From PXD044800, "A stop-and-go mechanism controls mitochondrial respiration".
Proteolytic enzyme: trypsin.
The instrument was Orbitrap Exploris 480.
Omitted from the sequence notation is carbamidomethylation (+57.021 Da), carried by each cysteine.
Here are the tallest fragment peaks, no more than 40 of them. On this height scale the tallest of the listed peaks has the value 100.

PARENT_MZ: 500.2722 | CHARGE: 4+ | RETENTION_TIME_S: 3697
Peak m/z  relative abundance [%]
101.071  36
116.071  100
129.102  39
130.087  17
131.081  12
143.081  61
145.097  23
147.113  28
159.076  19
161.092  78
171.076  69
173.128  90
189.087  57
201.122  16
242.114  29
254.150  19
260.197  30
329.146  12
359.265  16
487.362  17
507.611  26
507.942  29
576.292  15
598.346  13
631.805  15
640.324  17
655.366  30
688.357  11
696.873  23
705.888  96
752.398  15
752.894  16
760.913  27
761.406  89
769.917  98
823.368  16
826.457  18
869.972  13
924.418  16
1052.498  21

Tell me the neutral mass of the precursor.
A neutral mass of 1997.060 Da follows from (m/z − 1.00728) × 4.

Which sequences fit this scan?
STASIQTNERPNPDKVLK
Confidence: 99%
Lower-ranked matches: none

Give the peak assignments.
  101.071 imm. Q
  129.102 y1-H2O
  130.087 y1-NH3
  131.081 internal AS-CO
  147.113 y1
  159.076 internal AS
  161.092 a2
  171.076 b2-H2O
  173.128 internal SI-CO
  189.087 b2
  201.122 internal SI
  242.114 b3-H2O
  260.197 y2
  329.146 b4-H2O
  359.265 y3
  487.362 y4
  598.346 y10²⁺
  655.366 y11²⁺
  705.888 y12²⁺
  760.913 y13-H2O²⁺
  761.406 y13-NH3²⁺
  769.917 y13²⁺
  826.457 y14²⁺
  869.972 y15²⁺

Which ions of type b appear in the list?
b2.

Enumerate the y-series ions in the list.
y1, y2, y3, y4, y10, y11, y12, y13, y14 and y15.

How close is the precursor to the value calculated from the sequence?
By calculation the m/z is 500.2708, which means an error of +2.8 ppm.

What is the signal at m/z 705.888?
What appears at m/z 705.888 is y12²⁺, namely the last 12 residues (TNERPNPDKVLK), charge 2+.